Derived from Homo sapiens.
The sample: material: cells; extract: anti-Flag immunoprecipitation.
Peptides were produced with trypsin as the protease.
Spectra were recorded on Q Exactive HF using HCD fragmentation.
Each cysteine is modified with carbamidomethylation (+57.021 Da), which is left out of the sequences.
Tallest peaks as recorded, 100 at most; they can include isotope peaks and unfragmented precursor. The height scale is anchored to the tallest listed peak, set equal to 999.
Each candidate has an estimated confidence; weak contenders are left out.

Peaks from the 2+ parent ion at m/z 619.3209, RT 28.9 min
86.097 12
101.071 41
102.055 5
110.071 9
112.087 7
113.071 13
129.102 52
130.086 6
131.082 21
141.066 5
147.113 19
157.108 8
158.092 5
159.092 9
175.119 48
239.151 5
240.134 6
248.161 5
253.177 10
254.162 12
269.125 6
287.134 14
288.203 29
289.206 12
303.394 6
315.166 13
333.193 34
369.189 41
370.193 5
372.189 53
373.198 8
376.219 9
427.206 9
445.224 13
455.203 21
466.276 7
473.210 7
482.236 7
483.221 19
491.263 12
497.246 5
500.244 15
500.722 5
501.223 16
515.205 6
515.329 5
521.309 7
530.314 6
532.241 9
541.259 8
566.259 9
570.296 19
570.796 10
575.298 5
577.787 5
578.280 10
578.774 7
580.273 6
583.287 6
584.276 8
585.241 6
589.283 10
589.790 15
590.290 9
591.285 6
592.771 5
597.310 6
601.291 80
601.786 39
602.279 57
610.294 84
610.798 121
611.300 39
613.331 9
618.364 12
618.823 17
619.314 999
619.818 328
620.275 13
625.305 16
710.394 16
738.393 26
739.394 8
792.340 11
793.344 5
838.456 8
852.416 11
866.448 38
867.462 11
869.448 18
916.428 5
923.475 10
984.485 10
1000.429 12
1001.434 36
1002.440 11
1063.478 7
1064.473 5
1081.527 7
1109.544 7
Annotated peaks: y1 147.113, y3 315.166, y4 372.189, y5 500.244, y6 613.331, y8 869.448, y9 984.485, y10 1081.527, y10++ 541.259, b2 254.162, b3 369.189, b4 497.246, b5 625.305, b6 738.393, b7 866.448, b8 923.475, y1-H2O 129.102, y1-NH3 130.086, y5-H2O 482.236, y5-NH3 483.221, y8-NH3 852.416, a5 597.310, a6 710.394, a7 838.456, precursor-NH3++ 610.798, precursor++ 619.314, imm L/I 86.097, imm Q 101.071, imm R-NH3 112.087, b3 isotope 370.193, precursor-NH3++ isotope 611.300, precursor++ isotope 619.818, b6 isotope 739.394
What it could be: {"RPDQQLQGE[Dehydrated]GK": "85%"}
PTMs: dehydration on E9
Chemical formula: C51H84N18O18
Intensity explained: 68%
Bond coverage: 9 of 10
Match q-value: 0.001
Measured neutral mass: 1236.627 Da
Order not fixed by the main ion series: E9-G10